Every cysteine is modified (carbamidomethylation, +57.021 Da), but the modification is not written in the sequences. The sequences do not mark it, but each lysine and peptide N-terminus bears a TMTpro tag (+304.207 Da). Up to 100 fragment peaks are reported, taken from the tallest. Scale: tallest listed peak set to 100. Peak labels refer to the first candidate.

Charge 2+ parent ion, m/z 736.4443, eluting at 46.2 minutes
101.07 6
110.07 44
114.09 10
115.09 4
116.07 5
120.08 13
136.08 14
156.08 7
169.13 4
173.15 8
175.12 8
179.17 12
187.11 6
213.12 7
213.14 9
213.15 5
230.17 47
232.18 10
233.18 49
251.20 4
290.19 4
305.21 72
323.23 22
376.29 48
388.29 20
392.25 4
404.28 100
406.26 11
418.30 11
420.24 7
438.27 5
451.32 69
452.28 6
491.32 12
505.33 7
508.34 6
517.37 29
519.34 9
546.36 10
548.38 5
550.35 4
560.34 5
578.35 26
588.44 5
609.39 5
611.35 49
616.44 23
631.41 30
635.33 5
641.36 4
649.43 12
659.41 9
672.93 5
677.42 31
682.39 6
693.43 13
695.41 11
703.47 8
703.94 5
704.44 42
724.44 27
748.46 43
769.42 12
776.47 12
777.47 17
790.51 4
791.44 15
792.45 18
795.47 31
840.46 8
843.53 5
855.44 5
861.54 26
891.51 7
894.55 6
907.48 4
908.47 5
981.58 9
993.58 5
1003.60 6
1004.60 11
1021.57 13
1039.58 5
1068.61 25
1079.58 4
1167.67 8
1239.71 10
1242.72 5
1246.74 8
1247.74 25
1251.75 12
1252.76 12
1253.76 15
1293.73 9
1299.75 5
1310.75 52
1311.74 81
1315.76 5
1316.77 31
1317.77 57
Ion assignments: 451.32 -> y1 | 611.35 -> y2 | 724.44 -> y3 | 795.47 -> y4 | 894.55 -> y5 | 981.58 -> y6 | 1068.61 -> y7 | 404.28 -> b1 | 491.32 -> b2 | 578.35 -> b3 | 677.42 -> b4 | 748.46 -> b5 | 861.54 -> b6 | 1021.57 -> b7 | 560.34 -> b3-18 | 659.41 -> b4-18 | 843.53 -> b6-18 | 376.29 -> a1 | 550.35 -> a3 | 649.43 -> a4 | 993.58 -> a7 | 305.21 -> tag ion
Interpretation: VSSVALCK
ID confidence: 0.99
Other possibilities: n/a
Error: +1.0 ppm | Backbone bonds with an ion: 7 of 7 | Species: Homo sapiens | Measured neutral mass: 1470.874 Da

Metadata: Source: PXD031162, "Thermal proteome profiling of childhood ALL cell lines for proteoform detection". Derived from Homo sapiens. The peptides result from digestion with trypsin. Fragment spectra were generated by HCD and measured on Q Exactive HF.